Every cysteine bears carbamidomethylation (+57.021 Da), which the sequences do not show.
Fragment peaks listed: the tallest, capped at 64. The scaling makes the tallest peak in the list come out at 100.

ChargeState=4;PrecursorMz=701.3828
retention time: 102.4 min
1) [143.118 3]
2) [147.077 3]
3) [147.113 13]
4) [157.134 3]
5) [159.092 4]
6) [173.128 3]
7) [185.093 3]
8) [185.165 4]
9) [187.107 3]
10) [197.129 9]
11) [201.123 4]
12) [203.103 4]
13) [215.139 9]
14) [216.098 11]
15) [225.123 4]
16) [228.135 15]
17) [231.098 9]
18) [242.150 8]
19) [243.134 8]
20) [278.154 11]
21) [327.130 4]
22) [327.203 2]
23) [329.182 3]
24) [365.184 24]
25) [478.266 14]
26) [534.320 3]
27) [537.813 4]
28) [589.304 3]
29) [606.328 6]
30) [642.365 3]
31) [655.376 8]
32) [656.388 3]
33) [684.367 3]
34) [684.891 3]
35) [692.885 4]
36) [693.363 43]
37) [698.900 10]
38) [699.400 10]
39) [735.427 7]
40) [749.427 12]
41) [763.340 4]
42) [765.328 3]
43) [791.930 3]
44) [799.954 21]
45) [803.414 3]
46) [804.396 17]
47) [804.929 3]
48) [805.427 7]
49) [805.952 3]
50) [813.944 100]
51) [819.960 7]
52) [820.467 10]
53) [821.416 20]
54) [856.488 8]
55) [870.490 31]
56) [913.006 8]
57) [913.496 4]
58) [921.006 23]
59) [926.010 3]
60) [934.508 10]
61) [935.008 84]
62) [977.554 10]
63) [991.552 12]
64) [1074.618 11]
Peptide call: TEITDLRRTLQGLEIELQSQLSMK (0.99)
Elemental formula: C119H208N34O41S
Monoisotopic mass: 2801.4957 Da
Precursor mass error: +2.3 ppm
Explained intensity: 71%
Bond coverage: 14 of 23
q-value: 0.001
Protein match: Keratin, type I cytoskeletal 19 (A0A3Q2L5E0)
Position in protein: 294-317
Measured neutral mass: 2801.502 Da
Peak labels: 813.944 b14++ | 935.008 b16++ | 693.363 y6 | 870.490 b15++ | 365.184 y3 | 821.416 y7 | 804.396 y7-NH3 | 478.266 y4 | 147.113 y1 | 991.552 b17++ | 749.427 b13++ | 216.098 internal-QS | 278.154 y2 | 934.508 y8 | 215.139 internal-IT | 197.129 internal-IT-H2O | 231.098 b2 | 242.150 internal-LQ | 655.376 b11-H2O++ | 243.134 internal-EI | 805.427 b14-NH3++ | 606.328 y5 | 692.885 b12++ | 203.103 a2 | 201.123 internal-LS | 225.123 internal-EI-H2O | 173.128 internal-LS-CO | 803.414 y7-H2O | 589.304 y5-NH3 | 804.929 b14-H2O++ | 684.367 b12-NH3++ | 926.010 b16-H2O++ | 329.182 b8+++

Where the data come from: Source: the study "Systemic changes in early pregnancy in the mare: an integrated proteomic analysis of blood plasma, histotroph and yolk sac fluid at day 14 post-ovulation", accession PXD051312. The sample was obtained from Equus caballus. Plasma lysed in Na2CO3 with inhibitors, sonicated, urea/thiourea denatured, reduced (DTT), alkylated (iodoacetamide), Lys-C/trypsin digested, lipids precipitated with formic acid, desalted; processed in batches of 12; LC-MS/MS on Orbitrap (Exactive Plus / Exploris 480). Proteolysis was carried out with trypsin. Fragmentation = HCD.